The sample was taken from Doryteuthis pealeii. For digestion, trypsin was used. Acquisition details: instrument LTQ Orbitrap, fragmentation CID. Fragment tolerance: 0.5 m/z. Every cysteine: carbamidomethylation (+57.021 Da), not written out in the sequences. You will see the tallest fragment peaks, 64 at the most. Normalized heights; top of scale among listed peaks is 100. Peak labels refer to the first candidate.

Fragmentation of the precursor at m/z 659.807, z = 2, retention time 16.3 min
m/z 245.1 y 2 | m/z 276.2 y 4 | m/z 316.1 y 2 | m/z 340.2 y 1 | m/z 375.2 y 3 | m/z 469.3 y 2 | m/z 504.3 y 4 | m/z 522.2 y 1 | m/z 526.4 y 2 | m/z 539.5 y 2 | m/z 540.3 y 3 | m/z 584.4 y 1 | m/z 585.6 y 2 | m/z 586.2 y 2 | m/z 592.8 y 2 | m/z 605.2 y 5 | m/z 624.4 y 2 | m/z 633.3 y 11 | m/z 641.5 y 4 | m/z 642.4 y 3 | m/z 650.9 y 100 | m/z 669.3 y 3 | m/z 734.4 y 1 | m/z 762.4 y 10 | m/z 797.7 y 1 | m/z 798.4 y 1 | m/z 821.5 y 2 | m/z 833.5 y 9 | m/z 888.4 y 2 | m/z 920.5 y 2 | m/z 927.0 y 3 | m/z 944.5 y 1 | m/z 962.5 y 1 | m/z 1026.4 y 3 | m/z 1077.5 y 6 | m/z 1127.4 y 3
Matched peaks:
y2	276.2
y3	375.2
y4	504.3
y5	633.3
y6	762.4
y7	833.5
y9	1077.5
b5-NH3	540.3
b6-NH3	669.3
b9-NH3	1026.4
b10-NH3	1127.4
precursor-H2O 2+	650.9
Sequences that fit:
1. QLDEAEEEVTR, probability 0.99
Elemental formula: C53H87N15O24
Intensity explained: 77%
Bond coverage: 7 of 10
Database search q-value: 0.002
From protein: Non-muscle myosin II heavy chain (Q8SWQ7)
Precursor neutral mass: 1317.599 Da
Order not shown by the fragments: Q1-L2, D3-E4, T10-R11